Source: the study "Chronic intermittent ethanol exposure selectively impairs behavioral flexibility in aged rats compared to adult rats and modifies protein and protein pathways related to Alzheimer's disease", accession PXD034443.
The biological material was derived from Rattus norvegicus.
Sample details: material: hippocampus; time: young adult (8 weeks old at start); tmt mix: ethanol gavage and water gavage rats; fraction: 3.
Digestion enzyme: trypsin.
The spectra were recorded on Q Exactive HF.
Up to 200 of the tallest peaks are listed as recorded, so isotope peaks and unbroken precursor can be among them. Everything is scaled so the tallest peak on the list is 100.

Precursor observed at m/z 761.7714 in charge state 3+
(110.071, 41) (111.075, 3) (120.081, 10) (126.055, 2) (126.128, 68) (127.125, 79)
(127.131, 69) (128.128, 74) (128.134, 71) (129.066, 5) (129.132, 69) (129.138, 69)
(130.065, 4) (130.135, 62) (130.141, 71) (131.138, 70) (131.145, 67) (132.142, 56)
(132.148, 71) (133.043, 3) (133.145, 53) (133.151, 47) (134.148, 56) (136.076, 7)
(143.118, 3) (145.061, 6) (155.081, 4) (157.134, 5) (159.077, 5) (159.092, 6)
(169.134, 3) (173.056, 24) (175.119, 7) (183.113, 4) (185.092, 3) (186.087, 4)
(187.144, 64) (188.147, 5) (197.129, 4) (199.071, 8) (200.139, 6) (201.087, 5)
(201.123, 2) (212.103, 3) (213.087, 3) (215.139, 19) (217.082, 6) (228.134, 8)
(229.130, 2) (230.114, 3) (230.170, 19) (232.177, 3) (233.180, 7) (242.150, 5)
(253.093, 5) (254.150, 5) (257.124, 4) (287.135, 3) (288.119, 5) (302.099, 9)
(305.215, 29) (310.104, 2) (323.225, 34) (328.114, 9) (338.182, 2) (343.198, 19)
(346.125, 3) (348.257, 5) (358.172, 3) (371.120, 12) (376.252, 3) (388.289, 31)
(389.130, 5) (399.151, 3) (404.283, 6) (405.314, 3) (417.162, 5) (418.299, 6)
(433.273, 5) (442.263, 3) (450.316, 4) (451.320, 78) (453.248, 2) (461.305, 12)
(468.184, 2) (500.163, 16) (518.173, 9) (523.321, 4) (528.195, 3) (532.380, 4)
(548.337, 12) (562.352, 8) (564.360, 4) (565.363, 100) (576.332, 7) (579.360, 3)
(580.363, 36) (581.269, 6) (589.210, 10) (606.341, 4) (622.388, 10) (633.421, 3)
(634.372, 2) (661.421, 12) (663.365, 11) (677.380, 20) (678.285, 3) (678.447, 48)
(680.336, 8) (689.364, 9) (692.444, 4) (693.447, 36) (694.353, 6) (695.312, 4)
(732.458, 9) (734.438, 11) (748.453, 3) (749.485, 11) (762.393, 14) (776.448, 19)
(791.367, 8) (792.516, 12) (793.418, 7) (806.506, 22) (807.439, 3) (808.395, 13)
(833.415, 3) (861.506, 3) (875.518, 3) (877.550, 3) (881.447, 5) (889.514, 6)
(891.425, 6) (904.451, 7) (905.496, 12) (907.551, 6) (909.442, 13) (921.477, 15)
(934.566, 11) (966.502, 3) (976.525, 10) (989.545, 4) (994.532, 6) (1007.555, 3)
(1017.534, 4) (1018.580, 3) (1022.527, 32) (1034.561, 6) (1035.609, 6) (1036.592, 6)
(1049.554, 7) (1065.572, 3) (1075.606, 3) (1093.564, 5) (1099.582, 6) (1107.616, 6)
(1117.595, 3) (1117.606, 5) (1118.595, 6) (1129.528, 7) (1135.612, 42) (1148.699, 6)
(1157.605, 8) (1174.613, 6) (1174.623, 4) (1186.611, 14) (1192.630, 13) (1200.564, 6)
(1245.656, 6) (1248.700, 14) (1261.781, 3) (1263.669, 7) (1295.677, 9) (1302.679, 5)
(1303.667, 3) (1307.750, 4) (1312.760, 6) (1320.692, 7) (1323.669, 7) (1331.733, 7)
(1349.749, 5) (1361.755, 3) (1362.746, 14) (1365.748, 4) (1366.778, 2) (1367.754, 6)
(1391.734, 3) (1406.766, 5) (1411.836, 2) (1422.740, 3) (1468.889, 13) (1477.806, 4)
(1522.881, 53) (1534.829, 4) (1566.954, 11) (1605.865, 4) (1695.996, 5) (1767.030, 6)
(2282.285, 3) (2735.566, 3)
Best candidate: TIQVENSHLILTGAGALNK(+304.21), confident
Mods: a TMTpro tag on K19 | Formula: C94[13C]7H172N26[15N]2O31 | Source protein: Acetyl-CoA carboxylase 1 (Acaca, P11497) | Position in protein: 1837-1855 | Species: Rattus norvegicus | Measured neutral mass: 2282.292 Da
Ion assignments: H immonium at 110.071 | H immonium iso1 at 111.075 | reporter ion at 126.128 | reporter ion at 127.125 | reporter ion at 127.131 | reporter ion at 128.128 | reporter ion at 128.134 | internal-GA at 129.066 | reporter ion at 129.132 | reporter ion at 129.138 | reporter ion at 130.135 | reporter ion at 130.141 | reporter ion at 131.138 | reporter ion at 131.145 | reporter ion at 132.142 | reporter ion at 132.148 | reporter ion at 133.145 | reporter ion at 133.151 | reporter ion at 134.148 | internal-TG at 159.077 | internal-GAG at 186.087 | a2 at 187.144 | a2 iso1 at 188.147 | b2-H2O at 197.129 | internal-QV-CO at 200.139 | internal-TGA-H2O at 212.103 | b2 at 215.139 | internal-QV at 228.134 | internal-TGA at 230.114 | internal-IQ at 242.150 | internal-GAGA at 257.124 | internal-TGAG at 287.135 | whole tag at 305.215 | internal-SHL at 338.182 | b3 at 343.198 | b4 at 442.263 | y1 at 451.320 | internal-ENSH at 468.184 | y2-NH3 at 548.337 | y2 at 565.363 | y10-H2O++ at 622.388 | y3-NH3 at 661.421 | y3 at 678.447 | y4-NH3 at 732.458 | y4 at 749.485 | y5 at 806.506 | y6 at 877.550 | a8 at 881.447 | b8-H2O at 891.425 | b8 at 909.442 | y7 at 934.566 | a9 at 994.532 | y8-NH3 at 1018.580 | b9 at 1022.527 | y8 at 1035.609 | a10 at 1107.616 | b10-H2O at 1117.606 | b10-NH3 at 1118.595 | b10 at 1135.612 | y9 at 1148.699 | b11 at 1248.700 | y10 at 1261.781 | b12-H2O at 1331.733 | b12 at 1349.749 | b13 at 1406.766 | b14 at 1477.806 | b15 at 1534.829 | b16 at 1605.865